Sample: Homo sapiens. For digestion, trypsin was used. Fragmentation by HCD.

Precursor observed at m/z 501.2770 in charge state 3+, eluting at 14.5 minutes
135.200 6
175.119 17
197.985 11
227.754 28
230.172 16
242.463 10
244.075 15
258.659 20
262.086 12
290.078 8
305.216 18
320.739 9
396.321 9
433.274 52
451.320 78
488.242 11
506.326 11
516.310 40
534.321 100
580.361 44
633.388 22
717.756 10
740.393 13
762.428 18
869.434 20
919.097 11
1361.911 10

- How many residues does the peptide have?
  Length: 7 residues.

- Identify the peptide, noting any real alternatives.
  (+304.21)-QTVEC(+57.02)EK(+304.21)
Est. probability: 99%

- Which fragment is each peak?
    262.086 internal EC(+57.02)-28
  290.078 internal EC(+57.02)
  305.216 cleaved tag
  433.274 b1
  451.320 y1
  506.326 a2
  516.310 b2-18
  534.321 b2
  580.361 y2
  633.388 b3
  740.393 y3
  762.428 b4
  869.434 y4

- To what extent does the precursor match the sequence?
  Since the calculated m/z is 501.2774, the error works out to -0.8 ppm.